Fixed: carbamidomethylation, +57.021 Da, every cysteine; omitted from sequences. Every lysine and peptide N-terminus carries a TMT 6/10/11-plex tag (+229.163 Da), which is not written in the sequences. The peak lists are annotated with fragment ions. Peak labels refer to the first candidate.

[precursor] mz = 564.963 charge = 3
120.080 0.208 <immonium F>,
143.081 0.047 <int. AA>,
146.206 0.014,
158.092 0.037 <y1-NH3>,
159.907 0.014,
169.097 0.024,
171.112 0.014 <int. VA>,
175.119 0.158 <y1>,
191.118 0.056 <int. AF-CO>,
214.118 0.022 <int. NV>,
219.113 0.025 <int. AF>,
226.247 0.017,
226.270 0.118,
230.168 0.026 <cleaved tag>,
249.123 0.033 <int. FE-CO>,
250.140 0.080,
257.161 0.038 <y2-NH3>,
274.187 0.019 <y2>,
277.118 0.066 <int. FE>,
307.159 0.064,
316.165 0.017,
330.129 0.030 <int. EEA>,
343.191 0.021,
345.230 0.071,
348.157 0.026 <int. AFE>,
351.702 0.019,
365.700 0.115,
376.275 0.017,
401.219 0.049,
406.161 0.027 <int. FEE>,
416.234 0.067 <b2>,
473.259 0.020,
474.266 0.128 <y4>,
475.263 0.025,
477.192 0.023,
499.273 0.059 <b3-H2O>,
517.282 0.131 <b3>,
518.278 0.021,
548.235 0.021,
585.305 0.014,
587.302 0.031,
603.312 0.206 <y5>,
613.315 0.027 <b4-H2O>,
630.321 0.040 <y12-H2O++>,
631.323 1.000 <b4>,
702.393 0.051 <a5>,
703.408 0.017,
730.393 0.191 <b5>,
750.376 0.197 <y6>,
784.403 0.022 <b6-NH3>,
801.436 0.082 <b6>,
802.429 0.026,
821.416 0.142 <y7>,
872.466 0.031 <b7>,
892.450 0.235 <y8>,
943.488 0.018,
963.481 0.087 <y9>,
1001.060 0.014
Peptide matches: {"DATNVAAAFEEAVR": 0.99}
Modifications: only the fixed ones
Formula: C70[13C]4H118N19[15N]O25
Species: Homo sapiens
Stretches of unproven order: D1-A2, E11-A12

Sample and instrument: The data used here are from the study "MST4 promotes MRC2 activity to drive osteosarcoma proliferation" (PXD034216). Sample origin: Homo sapiens. Recorded for this sample: strain: SaOS-2; material: osteosarcoma cells; tmt mix: MST4 overexpression and empty vector control, three replicates each. enzyme=trypsin. Measured on Orbitrap Fusion (HCD).